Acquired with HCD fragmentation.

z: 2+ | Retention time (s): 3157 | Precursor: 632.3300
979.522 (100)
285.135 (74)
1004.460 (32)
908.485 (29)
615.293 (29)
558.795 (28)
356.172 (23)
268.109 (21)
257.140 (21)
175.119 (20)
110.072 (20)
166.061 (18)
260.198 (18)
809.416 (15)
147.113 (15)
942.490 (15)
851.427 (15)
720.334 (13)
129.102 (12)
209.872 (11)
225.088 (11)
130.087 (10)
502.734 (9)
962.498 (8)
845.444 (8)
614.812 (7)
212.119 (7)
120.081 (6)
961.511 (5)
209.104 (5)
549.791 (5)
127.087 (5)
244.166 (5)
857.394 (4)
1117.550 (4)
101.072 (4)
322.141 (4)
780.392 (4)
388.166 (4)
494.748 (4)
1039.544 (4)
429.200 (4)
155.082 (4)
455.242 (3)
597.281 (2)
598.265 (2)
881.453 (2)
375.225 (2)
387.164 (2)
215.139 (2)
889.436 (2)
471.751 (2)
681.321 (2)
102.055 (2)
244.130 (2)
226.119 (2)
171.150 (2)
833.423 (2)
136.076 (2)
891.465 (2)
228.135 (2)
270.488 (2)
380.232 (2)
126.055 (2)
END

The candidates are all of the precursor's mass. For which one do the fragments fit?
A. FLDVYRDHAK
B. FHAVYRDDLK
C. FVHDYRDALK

Option B: FHAVYRDDLK. The b and y ion matches total 3 for A, 14 for B and 6 for C.

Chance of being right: 99%
Peaks accounted for: y(1) (147.113) | y(2) (260.198) | y(3) (375.225) | y(6) (809.416) | y(7) (908.485) | y(8) (979.522) | y(9)^2+ (558.795) | b(2) (285.135) | b(3) (356.172) | b(4) (455.242) | b(7) (889.436) | b(8) (1004.460) | b(8)^2+ (502.734) | b(9) (1117.550) | y(1)-H2O (129.102) | y(1)-NH3 (130.087) | y(7)-NH3 (891.465) | y(8)-H2O (961.511) | y(8)-NH3 (962.498) | y(9)-H2O^2+ (549.791) | a(2) (257.140) | internal HA (209.104) | internal RDD (387.164) | imm(H) (110.072) | imm(F) (120.081) | imm(Y) (136.076)